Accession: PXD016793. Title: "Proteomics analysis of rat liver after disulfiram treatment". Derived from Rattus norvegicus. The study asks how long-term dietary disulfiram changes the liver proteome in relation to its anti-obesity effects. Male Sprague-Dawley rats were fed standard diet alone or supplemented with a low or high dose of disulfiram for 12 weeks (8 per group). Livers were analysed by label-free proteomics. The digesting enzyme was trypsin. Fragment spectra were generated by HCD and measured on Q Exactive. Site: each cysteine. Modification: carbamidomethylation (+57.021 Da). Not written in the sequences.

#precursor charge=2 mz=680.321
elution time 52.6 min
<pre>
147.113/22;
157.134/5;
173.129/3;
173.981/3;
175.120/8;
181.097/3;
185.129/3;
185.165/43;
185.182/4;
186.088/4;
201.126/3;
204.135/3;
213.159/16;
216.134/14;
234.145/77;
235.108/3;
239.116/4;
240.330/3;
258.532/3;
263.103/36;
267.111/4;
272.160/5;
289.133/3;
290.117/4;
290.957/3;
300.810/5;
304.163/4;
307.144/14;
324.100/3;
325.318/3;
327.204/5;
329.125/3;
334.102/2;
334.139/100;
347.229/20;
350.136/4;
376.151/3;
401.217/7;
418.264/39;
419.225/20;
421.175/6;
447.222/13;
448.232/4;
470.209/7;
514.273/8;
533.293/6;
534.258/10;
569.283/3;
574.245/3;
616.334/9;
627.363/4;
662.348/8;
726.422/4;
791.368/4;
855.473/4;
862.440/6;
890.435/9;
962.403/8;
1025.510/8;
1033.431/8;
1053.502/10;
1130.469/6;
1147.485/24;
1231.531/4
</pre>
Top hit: LVNANGEAVYCK + a sodium ion in place of a proton (+21.982 Da) (site open) (90%)
Observed mass: 1358.627 Da
Matched peaks:
<pre>
147.113/22 y1;
157.134/5 n/a;
173.129/3 n/a;
173.981/3 n/a;
175.120/8 n/a;
181.097/3 n/a;
185.129/3 n/a;
185.165/43 a2;
185.182/4 n/a;
186.088/4 n/a;
201.126/3 n/a;
204.135/3 n/a;
213.159/16 b2;
216.134/14 n/a;
234.145/77 n/a;
235.108/3 n/a;
239.116/4 n/a;
240.330/3 n/a;
258.532/3 n/a;
263.103/36 n/a;
267.111/4 n/a;
272.160/5 n/a;
289.133/3 y2-H2O;
290.117/4 y2-NH3;
290.957/3 n/a;
300.810/5 n/a;
304.163/4 n/a;
307.144/14 y2;
324.100/3 n/a;
325.318/3 n/a;
327.204/5 b3;
329.125/3 n/a;
334.102/2 n/a;
334.139/100 n/a;
347.229/20 n/a;
350.136/4 n/a;
376.151/3 n/a;
401.217/7 n/a;
418.264/39 n/a;
419.225/20 n/a;
421.175/6 n/a;
447.222/13 n/a;
448.232/4 n/a;
470.209/7 y3;
514.273/8 n/a;
533.293/6 n/a;
534.258/10 n/a;
569.283/3 y4;
574.245/3 y10++;
616.334/9 n/a;
627.363/4 n/a;
662.348/8 n/a;
726.422/4 n/a;
791.368/4 b8;
855.473/4 n/a;
862.440/6 a9;
890.435/9 b9;
962.403/8 y8;
1025.510/8 a10;
1033.431/8 y9;
1053.502/10 b10;
1130.469/6 y10-NH3;
1147.485/24 y10;
1231.531/4 n/a
</pre>